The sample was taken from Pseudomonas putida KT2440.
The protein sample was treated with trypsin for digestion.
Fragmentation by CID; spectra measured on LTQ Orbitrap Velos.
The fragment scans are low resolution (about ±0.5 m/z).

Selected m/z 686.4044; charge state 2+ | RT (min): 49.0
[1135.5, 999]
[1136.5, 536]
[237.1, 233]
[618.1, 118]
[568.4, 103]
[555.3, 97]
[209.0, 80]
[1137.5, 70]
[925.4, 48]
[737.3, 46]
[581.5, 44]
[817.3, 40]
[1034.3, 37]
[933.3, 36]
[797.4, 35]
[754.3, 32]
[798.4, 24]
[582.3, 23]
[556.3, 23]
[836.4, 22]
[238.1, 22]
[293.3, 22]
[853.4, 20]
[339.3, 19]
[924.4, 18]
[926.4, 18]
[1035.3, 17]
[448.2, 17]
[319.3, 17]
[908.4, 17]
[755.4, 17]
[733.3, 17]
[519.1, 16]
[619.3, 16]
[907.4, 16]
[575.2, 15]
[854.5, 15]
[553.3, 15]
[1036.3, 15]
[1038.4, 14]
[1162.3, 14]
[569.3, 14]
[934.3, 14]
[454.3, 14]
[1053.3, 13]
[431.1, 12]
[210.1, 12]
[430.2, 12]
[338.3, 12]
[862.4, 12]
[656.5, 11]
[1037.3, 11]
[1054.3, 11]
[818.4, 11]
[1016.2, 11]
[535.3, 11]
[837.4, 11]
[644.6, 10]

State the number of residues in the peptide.
Length: 12 residues.

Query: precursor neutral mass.
In daltons, 1370.794, from (m/z − 1.00728) × 2.

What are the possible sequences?
- HVPLQIEPGLLR [99%]

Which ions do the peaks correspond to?
m/z 209.0: a2
m/z 237.1: b2
m/z 555.3: y5
m/z 556.3: y5+i
m/z 568.4: y10^2
m/z 618.1: y11^2
m/z 797.4: y7
m/z 817.3: b7
m/z 818.4: b7+i
m/z 925.4: y8
m/z 926.4: y8+i
m/z 1135.5: y10
m/z 1136.5: y10+i

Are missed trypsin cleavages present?
The peptide contains none.

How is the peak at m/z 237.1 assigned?
Assignment for m/z 237.1: b2, i.e. the first 2 residues (HV), charge 1+.